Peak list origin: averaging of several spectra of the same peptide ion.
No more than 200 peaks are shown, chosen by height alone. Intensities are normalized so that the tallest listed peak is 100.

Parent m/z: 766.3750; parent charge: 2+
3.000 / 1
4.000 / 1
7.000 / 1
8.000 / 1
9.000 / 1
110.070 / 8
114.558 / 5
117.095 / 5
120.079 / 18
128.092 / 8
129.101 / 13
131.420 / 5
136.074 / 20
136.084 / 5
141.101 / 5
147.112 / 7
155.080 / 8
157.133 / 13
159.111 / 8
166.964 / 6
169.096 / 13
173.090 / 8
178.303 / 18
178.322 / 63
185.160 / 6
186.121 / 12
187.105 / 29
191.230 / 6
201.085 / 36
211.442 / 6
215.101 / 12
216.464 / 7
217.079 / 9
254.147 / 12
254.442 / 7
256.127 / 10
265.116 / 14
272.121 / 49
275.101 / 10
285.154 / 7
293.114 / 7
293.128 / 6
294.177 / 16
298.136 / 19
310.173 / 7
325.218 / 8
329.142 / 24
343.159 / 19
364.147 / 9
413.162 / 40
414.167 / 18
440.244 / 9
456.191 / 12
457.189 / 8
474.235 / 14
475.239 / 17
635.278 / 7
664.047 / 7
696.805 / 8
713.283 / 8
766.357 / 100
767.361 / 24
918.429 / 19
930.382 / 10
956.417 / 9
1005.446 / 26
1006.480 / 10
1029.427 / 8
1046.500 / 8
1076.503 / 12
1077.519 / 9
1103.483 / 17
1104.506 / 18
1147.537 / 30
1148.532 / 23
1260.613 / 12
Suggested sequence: AEAIAASFGSFADFK
Probability: 99%
Modifications: none
Formula: C71H102N16O22
Monoisotopic mass: 1530.7355 Da
Share of listed intensity explained: 35%
Taxon: Escherichia coli
Stretches of unproven order: A1-E2, F8-D13
Peak identities:
120.08,imm(F)
129.10,y1-H2O
147.11,y1
173.09,a2
201.09,b2
272.12,b3
294.18,y2
766.36,precursor²⁺
918.43,y8
1005.45,y9
1076.50,y10
1077.52,y10 iso1
1147.54,y11
1148.53,y11 iso1
1260.61,y12

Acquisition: Sample origin: Escherichia coli. Fragmented using HCD.